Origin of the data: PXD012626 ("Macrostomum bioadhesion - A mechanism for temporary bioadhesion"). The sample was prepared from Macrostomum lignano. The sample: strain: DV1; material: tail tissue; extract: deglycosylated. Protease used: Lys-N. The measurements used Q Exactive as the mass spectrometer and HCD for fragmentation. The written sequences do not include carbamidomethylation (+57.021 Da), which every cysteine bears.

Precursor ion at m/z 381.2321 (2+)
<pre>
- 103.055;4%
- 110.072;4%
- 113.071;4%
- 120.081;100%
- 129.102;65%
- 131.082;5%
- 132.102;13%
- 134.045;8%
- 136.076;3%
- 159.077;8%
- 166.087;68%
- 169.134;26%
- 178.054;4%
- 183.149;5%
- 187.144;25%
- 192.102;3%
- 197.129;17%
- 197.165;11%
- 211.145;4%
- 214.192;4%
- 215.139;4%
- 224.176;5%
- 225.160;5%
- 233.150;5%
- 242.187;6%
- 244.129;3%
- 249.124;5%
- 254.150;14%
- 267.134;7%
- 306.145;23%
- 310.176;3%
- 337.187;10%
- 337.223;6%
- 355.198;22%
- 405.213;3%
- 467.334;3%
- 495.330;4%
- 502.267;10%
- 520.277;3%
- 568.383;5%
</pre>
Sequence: KLPVGTF (95%)
Calculated monoisotopic mass: 760.4483 Da; Error: +1.7 ppm; Share of listed intensity explained: 65%; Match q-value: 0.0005; Neutral mass: 760.450 Da; Specificity: one end was not made by the enzyme; Residues the ladder does not order: K1-L2, P3-G5
Explained peaks:
- F immonium, 120.081
- int. GT-CO, 131.082
- int. GT, 159.077
- y1, 166.087
- int. PV-CO, 169.134
- int. PV, 197.129
- b4-NH3++, 211.145
- a2, 214.192
- b2-H2O, 224.176
- b2-NH3, 225.160
- b2, 242.187
- y2-H2O, 249.124
- int. PVG, 254.150
- y2, 267.134
- y3-H2O, 306.145
- int. PVGT, 355.198
- y4-H2O, 405.213
- a5, 467.334
- b5, 495.330
- y5-H2O, 502.267
- y5, 520.277